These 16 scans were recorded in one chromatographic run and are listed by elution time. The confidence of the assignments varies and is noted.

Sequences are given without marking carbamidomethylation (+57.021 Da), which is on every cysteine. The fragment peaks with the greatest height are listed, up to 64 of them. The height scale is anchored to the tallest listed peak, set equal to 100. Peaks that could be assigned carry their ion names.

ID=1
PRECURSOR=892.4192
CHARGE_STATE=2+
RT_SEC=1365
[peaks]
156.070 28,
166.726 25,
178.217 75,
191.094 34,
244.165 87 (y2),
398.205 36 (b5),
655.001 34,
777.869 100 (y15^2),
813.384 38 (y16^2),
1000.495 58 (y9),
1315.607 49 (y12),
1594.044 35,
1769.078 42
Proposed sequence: SAAPAAGEEPSKEEGEPK
Estimated confidence: 0.90

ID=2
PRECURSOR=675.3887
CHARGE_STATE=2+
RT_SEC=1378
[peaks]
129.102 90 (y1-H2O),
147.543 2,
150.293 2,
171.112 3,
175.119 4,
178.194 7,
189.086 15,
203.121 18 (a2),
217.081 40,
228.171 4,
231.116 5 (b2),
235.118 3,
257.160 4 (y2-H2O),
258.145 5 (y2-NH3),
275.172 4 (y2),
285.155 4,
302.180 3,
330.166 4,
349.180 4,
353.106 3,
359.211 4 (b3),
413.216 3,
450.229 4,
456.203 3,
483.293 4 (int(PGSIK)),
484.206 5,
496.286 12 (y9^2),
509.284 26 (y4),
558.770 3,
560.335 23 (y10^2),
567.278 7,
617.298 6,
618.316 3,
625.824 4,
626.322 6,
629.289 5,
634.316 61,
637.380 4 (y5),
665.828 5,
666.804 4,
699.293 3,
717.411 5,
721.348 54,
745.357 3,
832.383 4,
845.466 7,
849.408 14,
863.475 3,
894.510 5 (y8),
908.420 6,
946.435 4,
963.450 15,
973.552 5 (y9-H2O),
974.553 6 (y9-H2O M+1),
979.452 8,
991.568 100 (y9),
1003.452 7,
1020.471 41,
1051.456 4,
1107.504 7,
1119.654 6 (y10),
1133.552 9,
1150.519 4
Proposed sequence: MVKPGSIKPHQK
Estimated confidence: 0.99

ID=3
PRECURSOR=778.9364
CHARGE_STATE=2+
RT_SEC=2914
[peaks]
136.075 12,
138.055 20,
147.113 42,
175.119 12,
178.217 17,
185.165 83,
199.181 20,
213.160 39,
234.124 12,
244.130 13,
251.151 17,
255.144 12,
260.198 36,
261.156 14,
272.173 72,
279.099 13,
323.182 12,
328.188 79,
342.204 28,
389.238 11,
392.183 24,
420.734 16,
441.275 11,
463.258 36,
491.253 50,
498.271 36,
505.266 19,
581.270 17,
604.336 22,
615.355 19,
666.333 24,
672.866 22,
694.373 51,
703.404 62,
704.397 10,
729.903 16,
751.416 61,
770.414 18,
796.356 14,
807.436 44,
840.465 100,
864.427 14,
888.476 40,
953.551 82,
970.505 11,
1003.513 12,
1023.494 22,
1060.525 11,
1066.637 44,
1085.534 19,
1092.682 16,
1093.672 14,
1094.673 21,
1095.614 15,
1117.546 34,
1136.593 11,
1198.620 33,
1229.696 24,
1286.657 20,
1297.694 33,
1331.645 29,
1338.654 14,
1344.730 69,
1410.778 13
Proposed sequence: not identified

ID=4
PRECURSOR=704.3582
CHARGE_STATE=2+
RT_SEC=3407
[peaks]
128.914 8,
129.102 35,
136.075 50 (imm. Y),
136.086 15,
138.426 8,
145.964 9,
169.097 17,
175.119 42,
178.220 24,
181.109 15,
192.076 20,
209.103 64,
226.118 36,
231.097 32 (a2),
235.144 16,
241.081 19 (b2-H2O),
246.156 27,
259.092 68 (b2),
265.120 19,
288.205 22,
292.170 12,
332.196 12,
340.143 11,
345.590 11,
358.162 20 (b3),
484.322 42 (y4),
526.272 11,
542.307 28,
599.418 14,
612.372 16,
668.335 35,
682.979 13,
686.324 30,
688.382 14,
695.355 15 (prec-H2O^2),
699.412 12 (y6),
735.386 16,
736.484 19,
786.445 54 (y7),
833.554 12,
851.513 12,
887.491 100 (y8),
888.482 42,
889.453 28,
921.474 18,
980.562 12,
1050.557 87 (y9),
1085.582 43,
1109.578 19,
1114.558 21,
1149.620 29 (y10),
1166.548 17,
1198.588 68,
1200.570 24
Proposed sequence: EEVYTSSQPLRV
Estimated confidence: 0.99

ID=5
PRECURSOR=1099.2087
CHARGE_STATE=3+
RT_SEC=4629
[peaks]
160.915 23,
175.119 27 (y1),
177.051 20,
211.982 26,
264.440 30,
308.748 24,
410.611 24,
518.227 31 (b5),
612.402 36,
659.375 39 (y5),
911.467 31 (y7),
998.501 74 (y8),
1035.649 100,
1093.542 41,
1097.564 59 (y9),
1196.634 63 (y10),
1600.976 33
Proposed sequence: IGTDMLELDCHITKDEQVVVSHDENLKR picked at isotope +1
Estimated confidence: 0.90

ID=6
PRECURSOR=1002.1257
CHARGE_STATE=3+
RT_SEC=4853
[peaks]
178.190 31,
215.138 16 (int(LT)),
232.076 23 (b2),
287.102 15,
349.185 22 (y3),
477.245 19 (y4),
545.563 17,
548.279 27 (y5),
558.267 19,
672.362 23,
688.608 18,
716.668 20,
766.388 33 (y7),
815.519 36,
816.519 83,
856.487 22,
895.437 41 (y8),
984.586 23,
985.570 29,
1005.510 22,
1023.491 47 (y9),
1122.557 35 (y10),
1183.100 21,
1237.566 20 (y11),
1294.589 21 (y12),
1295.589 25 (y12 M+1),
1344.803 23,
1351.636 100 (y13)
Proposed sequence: ACSTPTHTPQDSLTGVGGDVQEAFAQSSR
Estimated confidence: 0.90

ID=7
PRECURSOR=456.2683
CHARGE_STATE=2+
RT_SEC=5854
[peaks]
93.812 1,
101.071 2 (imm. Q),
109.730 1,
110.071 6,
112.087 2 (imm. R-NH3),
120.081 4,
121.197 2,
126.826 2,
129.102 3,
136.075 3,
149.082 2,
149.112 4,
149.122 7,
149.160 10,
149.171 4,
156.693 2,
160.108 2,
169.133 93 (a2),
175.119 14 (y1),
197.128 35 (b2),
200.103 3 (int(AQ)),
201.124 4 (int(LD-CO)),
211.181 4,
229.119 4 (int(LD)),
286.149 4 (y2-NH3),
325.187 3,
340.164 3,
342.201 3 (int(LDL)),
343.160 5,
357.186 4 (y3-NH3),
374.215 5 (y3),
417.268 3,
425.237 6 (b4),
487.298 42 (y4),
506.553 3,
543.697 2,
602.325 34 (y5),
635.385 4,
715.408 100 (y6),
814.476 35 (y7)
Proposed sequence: PVLDLAQR
Estimated confidence: 0.99

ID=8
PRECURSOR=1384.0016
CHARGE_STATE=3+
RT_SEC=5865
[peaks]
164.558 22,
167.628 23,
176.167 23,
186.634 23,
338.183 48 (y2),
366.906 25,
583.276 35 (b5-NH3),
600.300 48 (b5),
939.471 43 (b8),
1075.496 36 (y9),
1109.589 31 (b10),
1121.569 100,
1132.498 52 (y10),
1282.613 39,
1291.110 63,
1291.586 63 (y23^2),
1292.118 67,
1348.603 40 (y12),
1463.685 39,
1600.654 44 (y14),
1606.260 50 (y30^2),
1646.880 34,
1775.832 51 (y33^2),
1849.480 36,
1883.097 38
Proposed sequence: VKEENPEIAVSASTIPEQIQSLSVHDSQ(deam)GPPNANEDYR
Estimated confidence: 0.45

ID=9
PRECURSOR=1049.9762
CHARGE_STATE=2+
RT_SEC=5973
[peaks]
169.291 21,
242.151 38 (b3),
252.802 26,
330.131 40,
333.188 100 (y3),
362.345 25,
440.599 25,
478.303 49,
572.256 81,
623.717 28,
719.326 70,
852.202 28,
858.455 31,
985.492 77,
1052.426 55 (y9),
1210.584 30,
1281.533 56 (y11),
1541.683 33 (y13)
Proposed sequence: GALMANFLTQGQVCCN(deam)GTR
Estimated confidence: 0.90

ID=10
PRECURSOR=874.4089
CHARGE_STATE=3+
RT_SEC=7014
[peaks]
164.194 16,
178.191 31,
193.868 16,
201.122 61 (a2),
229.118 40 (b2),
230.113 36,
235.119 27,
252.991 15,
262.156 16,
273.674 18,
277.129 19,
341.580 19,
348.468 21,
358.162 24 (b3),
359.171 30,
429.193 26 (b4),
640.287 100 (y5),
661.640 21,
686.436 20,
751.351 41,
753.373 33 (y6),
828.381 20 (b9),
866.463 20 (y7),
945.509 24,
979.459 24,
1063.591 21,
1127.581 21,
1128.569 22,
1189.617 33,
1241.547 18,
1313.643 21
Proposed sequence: DLEAADAAALQAGNGEEEILPHCNL
Estimated confidence: 0.90

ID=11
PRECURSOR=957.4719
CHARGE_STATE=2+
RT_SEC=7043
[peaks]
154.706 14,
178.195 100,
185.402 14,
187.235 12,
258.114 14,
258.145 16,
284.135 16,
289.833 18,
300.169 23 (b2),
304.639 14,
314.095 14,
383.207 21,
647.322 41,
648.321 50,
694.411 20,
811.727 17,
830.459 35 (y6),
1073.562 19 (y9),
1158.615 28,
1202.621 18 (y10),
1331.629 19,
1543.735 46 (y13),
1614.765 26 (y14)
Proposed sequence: LWAPDEESGVWLEQVR
Estimated confidence: 0.90

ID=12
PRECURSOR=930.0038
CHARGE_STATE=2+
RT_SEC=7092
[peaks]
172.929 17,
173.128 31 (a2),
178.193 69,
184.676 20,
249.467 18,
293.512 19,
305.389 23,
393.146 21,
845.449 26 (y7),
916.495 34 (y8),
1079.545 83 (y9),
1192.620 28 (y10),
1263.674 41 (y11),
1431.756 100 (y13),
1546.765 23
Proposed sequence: SLLNPAAIYANNEISLR
Estimated confidence: 0.90

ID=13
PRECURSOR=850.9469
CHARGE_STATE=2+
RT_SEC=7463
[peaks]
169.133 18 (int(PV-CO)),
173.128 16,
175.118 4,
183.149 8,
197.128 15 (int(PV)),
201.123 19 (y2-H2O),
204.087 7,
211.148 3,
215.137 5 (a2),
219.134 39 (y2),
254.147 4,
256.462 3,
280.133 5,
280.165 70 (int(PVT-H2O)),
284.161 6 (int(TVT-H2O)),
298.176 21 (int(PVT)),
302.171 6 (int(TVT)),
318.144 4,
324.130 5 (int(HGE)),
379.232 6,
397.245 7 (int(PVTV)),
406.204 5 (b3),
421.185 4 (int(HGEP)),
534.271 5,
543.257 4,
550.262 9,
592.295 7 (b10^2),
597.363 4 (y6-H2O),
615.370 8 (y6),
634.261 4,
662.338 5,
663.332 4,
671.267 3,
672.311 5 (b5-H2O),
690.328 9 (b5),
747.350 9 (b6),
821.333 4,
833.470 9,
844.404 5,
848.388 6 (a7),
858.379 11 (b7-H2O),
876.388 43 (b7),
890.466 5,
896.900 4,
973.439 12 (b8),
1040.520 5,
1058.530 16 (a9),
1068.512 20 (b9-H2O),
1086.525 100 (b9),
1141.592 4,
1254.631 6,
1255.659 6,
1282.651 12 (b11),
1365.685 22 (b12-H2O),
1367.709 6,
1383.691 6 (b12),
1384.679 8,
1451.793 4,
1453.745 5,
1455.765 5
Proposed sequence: EIYFHGEPIPVTVTV
Estimated confidence: 0.99

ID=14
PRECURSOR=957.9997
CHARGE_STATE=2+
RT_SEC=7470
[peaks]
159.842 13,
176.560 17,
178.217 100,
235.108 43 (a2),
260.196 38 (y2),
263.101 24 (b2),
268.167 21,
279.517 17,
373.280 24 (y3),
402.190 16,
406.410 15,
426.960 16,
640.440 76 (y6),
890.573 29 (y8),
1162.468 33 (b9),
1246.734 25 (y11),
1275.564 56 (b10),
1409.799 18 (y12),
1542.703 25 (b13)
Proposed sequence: DFDQYNELHLPAVILK
Estimated confidence: 0.99

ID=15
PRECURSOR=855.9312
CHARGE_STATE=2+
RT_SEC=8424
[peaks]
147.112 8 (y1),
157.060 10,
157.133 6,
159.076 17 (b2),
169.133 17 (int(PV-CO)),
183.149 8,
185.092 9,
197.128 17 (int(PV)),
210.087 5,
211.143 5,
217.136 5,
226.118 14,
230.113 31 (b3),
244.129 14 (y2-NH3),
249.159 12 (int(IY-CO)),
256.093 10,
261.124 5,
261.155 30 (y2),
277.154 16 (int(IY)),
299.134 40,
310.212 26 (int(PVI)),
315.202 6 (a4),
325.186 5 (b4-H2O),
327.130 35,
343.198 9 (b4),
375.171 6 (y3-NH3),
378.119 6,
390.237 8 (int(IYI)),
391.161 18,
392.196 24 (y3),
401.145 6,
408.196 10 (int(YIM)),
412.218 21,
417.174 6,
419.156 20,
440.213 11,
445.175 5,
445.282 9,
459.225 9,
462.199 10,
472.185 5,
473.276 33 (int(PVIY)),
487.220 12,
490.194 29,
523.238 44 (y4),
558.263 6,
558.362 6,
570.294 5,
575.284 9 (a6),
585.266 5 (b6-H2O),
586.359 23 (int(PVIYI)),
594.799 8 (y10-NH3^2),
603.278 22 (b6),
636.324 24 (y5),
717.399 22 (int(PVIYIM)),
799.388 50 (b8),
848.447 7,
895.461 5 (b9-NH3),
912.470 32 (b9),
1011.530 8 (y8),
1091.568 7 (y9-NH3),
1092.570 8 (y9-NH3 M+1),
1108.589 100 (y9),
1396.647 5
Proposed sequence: SAAIYN(-nh3)PVIYIMMNK
Estimated confidence: 0.70

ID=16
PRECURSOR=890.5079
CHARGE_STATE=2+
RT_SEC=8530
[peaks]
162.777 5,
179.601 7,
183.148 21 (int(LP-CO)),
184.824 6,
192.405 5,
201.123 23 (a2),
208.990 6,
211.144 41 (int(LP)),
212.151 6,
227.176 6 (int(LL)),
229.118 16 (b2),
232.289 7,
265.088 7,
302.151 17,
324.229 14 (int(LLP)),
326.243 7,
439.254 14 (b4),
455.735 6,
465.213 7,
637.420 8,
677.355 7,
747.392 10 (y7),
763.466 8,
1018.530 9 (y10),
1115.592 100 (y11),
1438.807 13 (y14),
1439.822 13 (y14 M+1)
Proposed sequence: DLLPLLPGTIAGE(me)IESK
Estimated confidence: 0.20
Competing matches: DLLPLLPGTIAGEIE(me)SK (0.20)
The site of the modification is ambiguous.

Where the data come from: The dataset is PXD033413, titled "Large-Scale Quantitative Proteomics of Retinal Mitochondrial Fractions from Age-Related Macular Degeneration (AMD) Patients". Sample: Homo sapiens. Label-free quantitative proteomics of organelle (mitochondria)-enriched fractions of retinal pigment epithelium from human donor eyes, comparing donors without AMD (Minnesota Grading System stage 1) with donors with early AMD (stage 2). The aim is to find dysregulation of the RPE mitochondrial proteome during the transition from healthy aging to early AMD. Experimental condition: material: retinal pigment epithelium, organelle-enriched fraction; clinical group: no AMD (Minnesota Grading System stage 1). Proteolysis: trypsin. The mass spectrometer used for acquisition was Orbitrap Fusion Lumos.